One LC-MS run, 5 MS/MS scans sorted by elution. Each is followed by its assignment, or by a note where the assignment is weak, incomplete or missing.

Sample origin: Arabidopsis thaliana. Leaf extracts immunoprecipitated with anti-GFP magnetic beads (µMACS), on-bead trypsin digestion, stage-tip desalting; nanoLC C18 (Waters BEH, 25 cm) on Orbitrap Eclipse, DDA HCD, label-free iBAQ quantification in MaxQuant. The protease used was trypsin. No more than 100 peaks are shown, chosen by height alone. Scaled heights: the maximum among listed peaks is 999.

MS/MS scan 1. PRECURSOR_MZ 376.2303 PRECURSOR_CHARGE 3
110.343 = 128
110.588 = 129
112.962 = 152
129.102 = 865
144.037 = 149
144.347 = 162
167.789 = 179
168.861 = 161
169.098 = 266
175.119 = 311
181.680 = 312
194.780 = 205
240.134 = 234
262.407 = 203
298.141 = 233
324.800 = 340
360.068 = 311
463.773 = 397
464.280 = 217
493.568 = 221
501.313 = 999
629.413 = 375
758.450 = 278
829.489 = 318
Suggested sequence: KAPAEKPTKR at M+1 (0.99)
Marked peaks: int. AP = 169.098, y1 = 175.119, b5-H2O++ = 240.134, int. PAE = 298.141, y8++ = 463.773, y4 = 501.313, y5 = 629.413, y6 = 758.450, y7 = 829.489

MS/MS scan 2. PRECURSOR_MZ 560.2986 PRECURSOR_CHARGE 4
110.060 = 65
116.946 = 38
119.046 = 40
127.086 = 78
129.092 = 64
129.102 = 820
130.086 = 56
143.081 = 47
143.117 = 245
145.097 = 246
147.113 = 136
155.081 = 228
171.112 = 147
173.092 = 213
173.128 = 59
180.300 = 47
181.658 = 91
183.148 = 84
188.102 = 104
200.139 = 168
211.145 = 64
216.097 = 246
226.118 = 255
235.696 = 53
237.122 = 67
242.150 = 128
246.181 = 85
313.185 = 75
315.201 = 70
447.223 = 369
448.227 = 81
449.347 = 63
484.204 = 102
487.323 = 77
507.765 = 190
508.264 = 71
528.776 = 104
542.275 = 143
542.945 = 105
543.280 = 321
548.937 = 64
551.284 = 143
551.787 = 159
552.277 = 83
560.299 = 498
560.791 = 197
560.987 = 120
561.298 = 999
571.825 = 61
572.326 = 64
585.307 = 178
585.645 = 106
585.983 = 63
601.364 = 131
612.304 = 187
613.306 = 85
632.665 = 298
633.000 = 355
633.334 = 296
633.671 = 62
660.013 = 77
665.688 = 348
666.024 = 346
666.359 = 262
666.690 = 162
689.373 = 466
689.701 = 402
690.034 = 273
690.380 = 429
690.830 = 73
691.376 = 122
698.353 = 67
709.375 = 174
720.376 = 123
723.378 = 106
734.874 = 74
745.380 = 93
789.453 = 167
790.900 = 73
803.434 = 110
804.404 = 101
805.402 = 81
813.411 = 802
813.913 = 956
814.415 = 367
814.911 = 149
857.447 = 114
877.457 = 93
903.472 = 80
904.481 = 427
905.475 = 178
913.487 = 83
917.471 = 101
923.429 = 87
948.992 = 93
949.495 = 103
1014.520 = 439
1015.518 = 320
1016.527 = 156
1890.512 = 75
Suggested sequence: ATAVAAKPEEQKPNSN[+0.9840]NIQVK (0.80); else ATAVAAKPEEQKPN[+0.9840]SNNIQVK (0.15)
The fragments leave the site open.
Marked peaks, assuming the first: y1-H2O = 129.102, y1-NH3 = 130.086, int. AA = 143.081, int. AV-CO = 143.117, a2 = 145.097, y1 = 147.113, b2-H2O = 155.081, int. AV = 171.112, b2 = 173.092, int. AK = 200.139, b3-H2O = 226.118, int. IQ = 242.150, y2 = 246.181, int. AVAA = 313.185, int. PEEQ = 484.204, y4 = 487.323, y9++ = 507.765, y9++ isotope = 508.264, prec++++ = 560.299, y15+++ = 585.307, y15+++ isotope = 585.645, y15+++ 2nd isotope = 585.983, y5 = 601.364, y17+++ = 632.665, y17+++ isotope = 633.000, y17+++ 2nd isotope = 633.334, y17+++ 3rd isotope = 633.671, y18+++ = 665.688, y18+++ isotope = 666.024, y18+++ 2nd isotope = 666.359, y18+++ 3rd isotope = 666.690, y19+++ = 689.373, y19+++ isotope = 689.701, y19+++ 2nd isotope = 690.034, b14-H2O++ = 709.375, y14-H2O++ = 804.404, y14++ = 813.411, y14++ isotope = 813.913, y14++ 2nd isotope = 814.415, y14++ 3rd isotope = 814.911, y15++ = 877.457, y8 = 917.471, y9 = 1014.520, y9 isotope = 1015.518, y9 2nd isotope = 1016.527

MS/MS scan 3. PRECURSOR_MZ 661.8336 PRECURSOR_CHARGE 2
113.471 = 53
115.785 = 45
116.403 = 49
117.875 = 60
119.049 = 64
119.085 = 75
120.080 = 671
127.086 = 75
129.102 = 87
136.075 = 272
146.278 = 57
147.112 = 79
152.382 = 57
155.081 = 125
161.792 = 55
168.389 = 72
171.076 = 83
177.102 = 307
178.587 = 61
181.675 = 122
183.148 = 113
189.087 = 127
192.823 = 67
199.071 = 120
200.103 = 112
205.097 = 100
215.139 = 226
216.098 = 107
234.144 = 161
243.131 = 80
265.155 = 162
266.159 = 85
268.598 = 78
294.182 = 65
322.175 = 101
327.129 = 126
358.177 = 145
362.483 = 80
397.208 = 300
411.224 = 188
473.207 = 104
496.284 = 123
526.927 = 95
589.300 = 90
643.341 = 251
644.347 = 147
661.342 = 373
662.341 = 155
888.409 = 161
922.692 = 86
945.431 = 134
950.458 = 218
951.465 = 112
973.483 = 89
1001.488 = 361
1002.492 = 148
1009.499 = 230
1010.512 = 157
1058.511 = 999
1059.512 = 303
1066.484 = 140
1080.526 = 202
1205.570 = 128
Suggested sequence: LEGDRESTLGFV (0.65)
Marked peaks: Imm-F = 120.080, a2 = 215.139, b2 = 243.131, y2 = 265.155, y3 = 322.175, b8 = 888.409, b9 = 1001.488, b9 isotope = 1002.492, b10 = 1058.511, b10 isotope = 1059.512, y10 = 1080.526, b11 = 1205.570

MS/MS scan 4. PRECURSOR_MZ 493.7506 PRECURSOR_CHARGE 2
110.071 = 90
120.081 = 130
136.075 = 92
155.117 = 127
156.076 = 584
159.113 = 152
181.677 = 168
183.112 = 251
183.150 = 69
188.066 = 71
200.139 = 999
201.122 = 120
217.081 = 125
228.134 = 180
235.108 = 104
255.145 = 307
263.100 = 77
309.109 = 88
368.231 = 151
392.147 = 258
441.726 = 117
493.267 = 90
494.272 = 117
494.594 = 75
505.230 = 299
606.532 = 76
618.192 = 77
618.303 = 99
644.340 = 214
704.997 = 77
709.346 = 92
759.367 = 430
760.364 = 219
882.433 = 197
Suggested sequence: NLDFELVH (0.99)
Marked peaks: Imm-H = 110.071, Imm-F = 120.081, y1 = 156.076, a2 = 200.139, b2 = 228.134, y2 = 255.145, y3 = 368.231, int. DFE = 392.147, int. LDFE = 505.230, y5 = 644.340, y6 = 759.367, y6 isotope = 760.364

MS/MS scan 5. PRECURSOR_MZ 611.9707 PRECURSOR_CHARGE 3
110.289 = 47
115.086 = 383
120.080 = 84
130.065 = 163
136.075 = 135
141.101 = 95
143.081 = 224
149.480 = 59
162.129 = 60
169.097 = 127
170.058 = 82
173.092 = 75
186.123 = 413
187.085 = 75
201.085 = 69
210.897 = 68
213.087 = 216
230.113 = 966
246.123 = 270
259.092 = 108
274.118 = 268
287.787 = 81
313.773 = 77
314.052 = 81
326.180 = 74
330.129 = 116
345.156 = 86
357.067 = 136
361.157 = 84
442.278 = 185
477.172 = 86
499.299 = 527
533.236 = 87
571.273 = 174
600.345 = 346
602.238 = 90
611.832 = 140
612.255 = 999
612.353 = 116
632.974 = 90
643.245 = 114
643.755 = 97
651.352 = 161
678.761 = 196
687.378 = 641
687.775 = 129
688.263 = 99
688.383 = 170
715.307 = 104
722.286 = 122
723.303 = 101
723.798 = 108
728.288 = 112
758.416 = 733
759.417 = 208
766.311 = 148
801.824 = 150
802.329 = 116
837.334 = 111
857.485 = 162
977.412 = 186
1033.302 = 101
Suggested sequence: SWATSSVEEVASTGPGIR (0.99)
Marked peaks: a2 = 246.123, b2 = 274.118, b3 = 345.156, y4 = 442.278, y5 = 499.299, b5 = 533.236, y6 = 600.345, y7 = 687.378, y7 isotope = 688.383, y8 = 758.416, y8 isotope = 759.417, y9 = 857.485